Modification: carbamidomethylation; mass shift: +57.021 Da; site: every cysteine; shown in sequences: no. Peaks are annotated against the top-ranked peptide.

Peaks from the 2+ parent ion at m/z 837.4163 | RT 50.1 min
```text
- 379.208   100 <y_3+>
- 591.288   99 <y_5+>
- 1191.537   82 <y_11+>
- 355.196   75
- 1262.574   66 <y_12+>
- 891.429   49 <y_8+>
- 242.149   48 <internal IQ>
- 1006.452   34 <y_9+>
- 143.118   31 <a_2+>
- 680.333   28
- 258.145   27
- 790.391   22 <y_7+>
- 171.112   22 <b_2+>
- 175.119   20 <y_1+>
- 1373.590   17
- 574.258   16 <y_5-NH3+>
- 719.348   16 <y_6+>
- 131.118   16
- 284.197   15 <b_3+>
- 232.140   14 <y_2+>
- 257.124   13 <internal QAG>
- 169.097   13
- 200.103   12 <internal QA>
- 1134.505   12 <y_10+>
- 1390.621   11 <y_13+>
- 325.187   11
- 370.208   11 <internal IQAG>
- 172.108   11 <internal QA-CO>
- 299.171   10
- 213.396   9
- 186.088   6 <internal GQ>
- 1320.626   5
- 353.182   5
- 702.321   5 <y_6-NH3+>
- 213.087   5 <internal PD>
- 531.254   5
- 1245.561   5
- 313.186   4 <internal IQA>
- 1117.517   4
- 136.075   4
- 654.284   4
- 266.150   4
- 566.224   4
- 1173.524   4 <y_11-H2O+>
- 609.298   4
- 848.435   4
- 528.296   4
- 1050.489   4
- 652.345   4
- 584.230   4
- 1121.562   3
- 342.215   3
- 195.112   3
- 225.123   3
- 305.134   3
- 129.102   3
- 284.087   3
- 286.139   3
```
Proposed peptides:
- GIIQAGQDTAQPDFGR: firm
Modifications: none; Formula: C71H112N22O25; Calculated mass: 1672.8169 Da; Precursor error: +0.7 ppm; Share of listed intensity explained: 71%; Bond coverage: 13 of 15; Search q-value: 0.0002; Observed mass: 1672.818 Da

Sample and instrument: Sampled organism(s): Hyphomicrobium sp. MC8b. Digestion was done with trypsin. The measurements were made on Q Exactive HF.